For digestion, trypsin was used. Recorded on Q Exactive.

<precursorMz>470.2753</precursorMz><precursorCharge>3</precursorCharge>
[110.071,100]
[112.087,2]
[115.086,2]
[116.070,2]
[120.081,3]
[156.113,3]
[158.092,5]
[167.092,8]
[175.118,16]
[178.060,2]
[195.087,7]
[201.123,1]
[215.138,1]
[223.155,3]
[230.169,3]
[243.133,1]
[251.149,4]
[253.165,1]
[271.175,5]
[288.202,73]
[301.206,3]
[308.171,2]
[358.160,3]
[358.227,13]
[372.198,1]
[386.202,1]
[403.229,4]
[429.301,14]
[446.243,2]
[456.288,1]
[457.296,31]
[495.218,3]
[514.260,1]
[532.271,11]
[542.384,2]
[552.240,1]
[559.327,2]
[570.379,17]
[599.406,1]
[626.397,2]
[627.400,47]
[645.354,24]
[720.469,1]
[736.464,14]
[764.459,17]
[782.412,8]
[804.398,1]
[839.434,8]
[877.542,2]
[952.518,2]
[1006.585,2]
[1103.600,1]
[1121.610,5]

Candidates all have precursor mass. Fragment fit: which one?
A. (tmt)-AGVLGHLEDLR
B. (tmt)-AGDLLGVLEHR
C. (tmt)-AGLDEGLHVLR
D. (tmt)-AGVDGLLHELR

Select A ((tmt)-AGVLGHLEDLR). Compare the matched b and y ions: 17 for A, 3 for B, 5 for C and 7 for D.

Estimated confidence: 0.99
Ions assigned:
175.12,y1 +R
288.20,y2 +L
403.23,y3 +D
532.27,y4 +E
645.35,y5 +L
782.41,y6 +H
839.43,y7 +G
952.52,y8 +L
301.21,b1 +(tmt)-A
358.23,b2 +G
457.30,b3 +V
570.38,b4 +L
627.40,b5 +G
764.46,b6 +H
877.54,b7 +L
1006.59,b8 +E
1121.61,b9 +D
158.09,y1-NH3
271.18,y2-NH3
386.20,y3-NH3
514.26,y4-H2O
1103.60,b9-H2O
429.30,a3
542.38,a4
599.41,a5
736.46,a6
167.09,GH-CO internal
195.09,GH internal
215.14,LE-CO internal
223.16,HL-CO internal
243.13,LE internal
251.15,HL internal
308.17,LGH internal
358.16,LED internal
495.22,HLED internal
110.07,H immonium
112.09,R-NH3 immonium
230.17,intact tag